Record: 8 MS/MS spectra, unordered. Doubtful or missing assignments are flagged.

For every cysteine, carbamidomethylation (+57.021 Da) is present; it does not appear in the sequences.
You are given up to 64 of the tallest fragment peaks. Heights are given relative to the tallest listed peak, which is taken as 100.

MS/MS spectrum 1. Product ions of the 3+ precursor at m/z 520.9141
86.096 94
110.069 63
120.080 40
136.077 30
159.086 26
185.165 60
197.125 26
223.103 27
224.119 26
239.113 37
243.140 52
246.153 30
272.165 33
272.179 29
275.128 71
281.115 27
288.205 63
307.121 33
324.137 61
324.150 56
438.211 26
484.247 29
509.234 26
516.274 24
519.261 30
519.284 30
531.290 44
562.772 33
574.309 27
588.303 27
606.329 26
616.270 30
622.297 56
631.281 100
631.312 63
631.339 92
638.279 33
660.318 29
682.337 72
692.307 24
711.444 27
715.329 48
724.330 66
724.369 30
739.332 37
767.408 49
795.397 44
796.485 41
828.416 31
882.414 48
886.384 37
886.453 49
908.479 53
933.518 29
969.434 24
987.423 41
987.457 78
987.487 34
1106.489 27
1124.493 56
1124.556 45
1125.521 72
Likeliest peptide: no peptide assigned

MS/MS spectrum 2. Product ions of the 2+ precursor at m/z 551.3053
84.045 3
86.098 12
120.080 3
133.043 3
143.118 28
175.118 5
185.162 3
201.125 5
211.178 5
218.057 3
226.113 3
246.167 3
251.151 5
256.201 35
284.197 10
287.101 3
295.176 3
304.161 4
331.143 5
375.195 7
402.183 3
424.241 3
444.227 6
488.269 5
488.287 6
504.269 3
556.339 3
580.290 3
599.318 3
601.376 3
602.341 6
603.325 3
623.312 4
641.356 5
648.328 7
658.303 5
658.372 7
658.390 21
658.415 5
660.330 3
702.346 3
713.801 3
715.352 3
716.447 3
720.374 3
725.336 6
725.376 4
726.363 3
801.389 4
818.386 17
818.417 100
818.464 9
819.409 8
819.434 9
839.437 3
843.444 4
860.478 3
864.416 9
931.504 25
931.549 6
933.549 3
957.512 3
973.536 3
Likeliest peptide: not identified

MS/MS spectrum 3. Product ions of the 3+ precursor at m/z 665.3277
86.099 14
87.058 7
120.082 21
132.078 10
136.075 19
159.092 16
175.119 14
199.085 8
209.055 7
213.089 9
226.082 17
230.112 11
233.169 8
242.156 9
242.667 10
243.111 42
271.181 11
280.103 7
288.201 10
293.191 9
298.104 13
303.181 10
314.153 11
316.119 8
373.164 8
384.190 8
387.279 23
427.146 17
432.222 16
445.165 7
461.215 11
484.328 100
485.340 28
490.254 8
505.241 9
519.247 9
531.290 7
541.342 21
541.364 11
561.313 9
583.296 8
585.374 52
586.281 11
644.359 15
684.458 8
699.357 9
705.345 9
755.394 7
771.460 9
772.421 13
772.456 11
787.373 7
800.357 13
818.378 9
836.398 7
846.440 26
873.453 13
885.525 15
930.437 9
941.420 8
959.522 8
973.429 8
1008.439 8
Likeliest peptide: unassigned

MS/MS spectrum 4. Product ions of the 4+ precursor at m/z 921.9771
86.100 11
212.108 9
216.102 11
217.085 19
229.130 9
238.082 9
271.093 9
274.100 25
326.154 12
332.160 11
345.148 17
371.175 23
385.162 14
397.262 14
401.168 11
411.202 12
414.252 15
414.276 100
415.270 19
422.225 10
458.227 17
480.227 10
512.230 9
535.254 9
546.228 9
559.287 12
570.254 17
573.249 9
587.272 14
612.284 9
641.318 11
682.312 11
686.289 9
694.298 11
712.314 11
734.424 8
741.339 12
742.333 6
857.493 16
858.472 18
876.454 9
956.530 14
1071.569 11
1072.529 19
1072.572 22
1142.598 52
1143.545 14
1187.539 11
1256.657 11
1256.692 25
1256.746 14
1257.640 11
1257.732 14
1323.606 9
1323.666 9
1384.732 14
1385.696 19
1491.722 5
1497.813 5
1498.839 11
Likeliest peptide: unassigned

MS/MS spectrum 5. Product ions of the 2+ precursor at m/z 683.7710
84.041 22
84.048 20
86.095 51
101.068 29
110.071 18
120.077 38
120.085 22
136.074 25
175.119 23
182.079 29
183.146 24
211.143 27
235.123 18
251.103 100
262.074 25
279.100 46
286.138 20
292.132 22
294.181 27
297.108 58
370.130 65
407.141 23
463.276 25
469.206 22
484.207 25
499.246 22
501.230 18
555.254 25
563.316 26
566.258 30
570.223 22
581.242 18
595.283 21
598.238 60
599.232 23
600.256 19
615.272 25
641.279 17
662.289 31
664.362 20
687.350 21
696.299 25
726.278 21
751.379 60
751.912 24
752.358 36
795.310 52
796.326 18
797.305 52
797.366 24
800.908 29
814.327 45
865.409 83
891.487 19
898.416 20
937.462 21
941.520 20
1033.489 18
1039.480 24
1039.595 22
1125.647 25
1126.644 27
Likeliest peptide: DYQYSDQGIDY
Estimated confidence: fair, 65%
Marked peaks: 86.10: immonium L/I, 136.07: immonium Y, 182.08: y1, 251.10: a2, 279.10: b2, 297.11: y2, 570.22: b4, 595.28: y5

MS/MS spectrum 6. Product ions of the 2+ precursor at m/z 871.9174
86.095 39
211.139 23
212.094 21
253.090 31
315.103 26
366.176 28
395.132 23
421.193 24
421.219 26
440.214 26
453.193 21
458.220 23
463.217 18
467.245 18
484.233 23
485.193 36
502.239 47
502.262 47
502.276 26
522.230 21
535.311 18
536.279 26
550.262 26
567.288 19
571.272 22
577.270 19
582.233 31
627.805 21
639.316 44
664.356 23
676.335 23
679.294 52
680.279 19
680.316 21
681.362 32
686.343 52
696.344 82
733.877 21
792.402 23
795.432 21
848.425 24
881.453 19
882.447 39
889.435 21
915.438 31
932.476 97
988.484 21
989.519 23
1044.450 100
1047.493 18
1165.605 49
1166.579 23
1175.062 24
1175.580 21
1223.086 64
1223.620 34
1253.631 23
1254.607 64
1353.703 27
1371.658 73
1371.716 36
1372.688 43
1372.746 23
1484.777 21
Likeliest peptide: no confident match

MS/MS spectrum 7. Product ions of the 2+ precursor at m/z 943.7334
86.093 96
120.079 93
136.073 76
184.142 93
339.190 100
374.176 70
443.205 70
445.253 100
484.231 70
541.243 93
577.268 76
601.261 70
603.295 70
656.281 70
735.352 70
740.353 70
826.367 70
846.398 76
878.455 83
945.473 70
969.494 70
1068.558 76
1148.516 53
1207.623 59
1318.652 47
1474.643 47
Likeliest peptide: unassigned

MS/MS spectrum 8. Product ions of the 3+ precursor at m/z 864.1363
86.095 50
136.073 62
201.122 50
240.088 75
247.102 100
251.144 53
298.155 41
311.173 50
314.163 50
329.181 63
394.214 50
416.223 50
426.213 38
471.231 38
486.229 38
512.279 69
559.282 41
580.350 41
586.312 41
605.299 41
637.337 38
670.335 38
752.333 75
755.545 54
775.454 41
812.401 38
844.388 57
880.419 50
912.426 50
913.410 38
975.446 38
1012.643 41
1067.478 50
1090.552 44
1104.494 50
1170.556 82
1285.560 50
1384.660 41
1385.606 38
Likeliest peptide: not identified

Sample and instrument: Organism: Homo sapiens. Protease: trypsin. What were the spectra measured on? TripleTOF 5600.